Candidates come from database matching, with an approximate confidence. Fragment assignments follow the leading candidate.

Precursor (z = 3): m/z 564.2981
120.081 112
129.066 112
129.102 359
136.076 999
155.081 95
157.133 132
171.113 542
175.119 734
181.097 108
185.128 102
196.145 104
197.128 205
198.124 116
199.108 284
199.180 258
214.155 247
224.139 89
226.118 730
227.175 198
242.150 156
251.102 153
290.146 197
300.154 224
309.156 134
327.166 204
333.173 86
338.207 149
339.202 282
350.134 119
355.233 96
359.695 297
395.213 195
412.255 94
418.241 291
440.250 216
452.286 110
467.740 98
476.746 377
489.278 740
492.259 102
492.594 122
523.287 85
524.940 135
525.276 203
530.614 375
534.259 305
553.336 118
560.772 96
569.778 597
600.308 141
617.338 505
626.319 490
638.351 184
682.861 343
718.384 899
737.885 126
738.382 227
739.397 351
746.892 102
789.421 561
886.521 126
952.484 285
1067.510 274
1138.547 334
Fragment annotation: {"175.119": "y1 +R", "290.146": "y2 +D", "418.241": "y3 +K", "489.278": "y4 +A", "617.338": "y5 +Q", "718.384": "y6 +T", "359.695": "y6 2+", "789.421": "y7 +A", "395.213": "y7 2+", "952.484": "y8 +Y", "476.746": "y8 2+", "1067.510": "y9 +D", "534.259": "y9 2+", "1138.547": "y10 +A", "569.778": "y10 2+", "626.319": "y11 2+ +L", "682.861": "y12 2+ +L", "746.892": "y13 2+ +Q", "530.614": "y14 3+ +P", "199.108": "b2 +TP", "327.166": "b3 +Q", "440.250": "b4 +L", "553.336": "b5 +L", "739.397": "b7 +AD", "600.308": "y5-NH3", "467.740": "y8-H2O 2+", "560.772": "y10-H2O 2+", "737.885": "y13-H2O 2+", "738.382": "y13-NH3 2+", "181.097": "b2-H2O", "309.156": "b3-H2O", "171.113": "a2", "412.255": "a4", "157.133": "int. LA-CO", "185.128": "int. LA", "198.124": "int. PQ-CO", "199.180": "int. LL-CO", "214.155": "int. QL-CO", "226.118": "int. PQ", "227.175": "int. LL", "242.150": "int. QL", "300.154": "int. LAD", "339.202": "int. PQL", "350.134": "int. ADY", "355.233": "int. QLL", "452.286": "int. PQLL", "638.351": "int. PQLLAD", "136.076": "immonium Y"}
Matches:
  TPQLLADYATQAKDR | 98%
Modifications: none; Elemental formula: C73H119N21O25; Theoretical neutral mass: 1689.8686 Da; Share of listed intensity explained: 87%; Precursor neutral mass: 1689.872 Da; Order taken from the database: none

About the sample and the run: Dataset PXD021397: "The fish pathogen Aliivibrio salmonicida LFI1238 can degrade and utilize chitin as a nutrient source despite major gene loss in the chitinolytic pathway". The sample material stems from Aliivibrio salmonicida LFI1238. The study tests whether the fish pathogen Aliivibrio salmonicida LFI1238 can degrade and use chitin despite gene decay in its chitinolytic pathway. Proteomics was done on cultures grown on beta-chitin as the sole carbon source, split into supernatant, cell pellet and substrate-bound fractions, to detect the chitinase and lytic polysaccharide monooxygenases. Experimental condition: strain: LFI1238; medium: minimal medium with 1% beta-chitin as sole carbon source; time: mid-exponential phase. The digest was prepared with trypsin. These are HCD spectra acquired on Q Exactive.